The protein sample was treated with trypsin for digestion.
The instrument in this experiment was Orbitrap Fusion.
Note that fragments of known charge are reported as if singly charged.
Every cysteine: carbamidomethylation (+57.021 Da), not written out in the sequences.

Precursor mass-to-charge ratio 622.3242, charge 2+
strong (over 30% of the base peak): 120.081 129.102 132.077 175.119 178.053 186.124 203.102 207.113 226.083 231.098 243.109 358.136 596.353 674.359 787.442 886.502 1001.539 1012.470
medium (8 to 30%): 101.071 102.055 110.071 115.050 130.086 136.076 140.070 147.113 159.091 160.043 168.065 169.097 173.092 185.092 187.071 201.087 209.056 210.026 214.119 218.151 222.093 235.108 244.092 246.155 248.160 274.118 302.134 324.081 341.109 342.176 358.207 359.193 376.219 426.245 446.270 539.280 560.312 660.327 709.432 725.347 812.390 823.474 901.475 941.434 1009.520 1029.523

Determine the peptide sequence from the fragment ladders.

The precursor appears at m/z 622.3242 with charge 2+; its neutral mass is 1242.634 Da.

Starting from water plus a proton (19.018), the y series reads from the C-terminus:
y1 175.119: +156.101 = R
y2 246.155: +71.036 = A
y4 446.270: +200.115 = a mass that would fit L/I + S, or T + V
y5 560.312: +114.042 = N
y6 674.359: +114.047 = N
y7 787.442: +113.083 = L/I
y8 886.502: +99.060 = V
y9 1001.539: +115.037 = D
End of the y ladder to MH+: 242.10 = a mass that would fit N + Q

b fragments, read from the N-terminus, starting with one proton (1.007):
b2 243.109: +242.102 = a mass that would fit N + Q
b3 358.136: +115.027 = D

Together the steps give <gap 242.102>DVLNN<gap 200.115>AR, with each open stretch written as its mass. Any L could be I.

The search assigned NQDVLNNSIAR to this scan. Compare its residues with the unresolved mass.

- NQ: calculated 242.102, observed 242.102
- SI: calculated 200.116, observed 200.115
The peptide's calculated mass is 1242.632 Da.

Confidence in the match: firm, 99%
What each peak is:
ion	m/z
y7+	787.44
y9+	1001.54
y6+	674.36
b3+	358.14
b2-NH3+	226.08
b2+	243.11
y8+	886.50
y1+	175.12
immonium Q	101.07
b3-NH3+	341.11
y5+	560.31
y4+	446.27
int. LNN	342.18
y2+	246.16